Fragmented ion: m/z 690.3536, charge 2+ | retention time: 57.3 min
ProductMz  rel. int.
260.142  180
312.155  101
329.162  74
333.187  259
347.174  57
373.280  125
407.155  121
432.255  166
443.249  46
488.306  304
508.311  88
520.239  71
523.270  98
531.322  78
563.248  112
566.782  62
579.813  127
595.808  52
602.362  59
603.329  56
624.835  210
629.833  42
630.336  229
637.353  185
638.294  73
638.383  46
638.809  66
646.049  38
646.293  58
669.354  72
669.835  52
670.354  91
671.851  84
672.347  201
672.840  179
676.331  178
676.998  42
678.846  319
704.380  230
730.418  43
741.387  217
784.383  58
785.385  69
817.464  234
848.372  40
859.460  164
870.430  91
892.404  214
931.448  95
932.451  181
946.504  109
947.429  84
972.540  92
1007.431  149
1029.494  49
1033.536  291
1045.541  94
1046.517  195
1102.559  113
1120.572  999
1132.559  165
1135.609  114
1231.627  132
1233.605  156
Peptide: MKSSEITN[Deamidated]DILK - 0.99
Calculated mass: 1378.7014 Da
Error: -6.3 ppm
Matched intensity: 45%
Bonds covered: 10 of 11
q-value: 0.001
Neutral mass: 1378.693 Da
Order taken from the database: none
Assigned peaks:
m/z 373.28: y3+
m/z 488.31: y4+
m/z 603.33: y5+
m/z 704.38: y6+
m/z 817.46: y7+
m/z 946.50: y8+
m/z 1033.54: y9+
m/z 1120.57: y10+
m/z 624.84: y11++
m/z 260.14: b2+
m/z 347.17: b3+
m/z 563.25: b5+
m/z 676.33: b6+
m/z 892.40: b8+
m/z 1007.43: b9+
m/z 1233.61: b11+
m/z 1102.56: y10-H2O+
m/z 1231.63: y11-NH3+
m/z 329.16: b3-H2O+

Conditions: Enzymatic digestion was performed using trypsin. These are CID spectra acquired on LTQ Orbitrap Velos.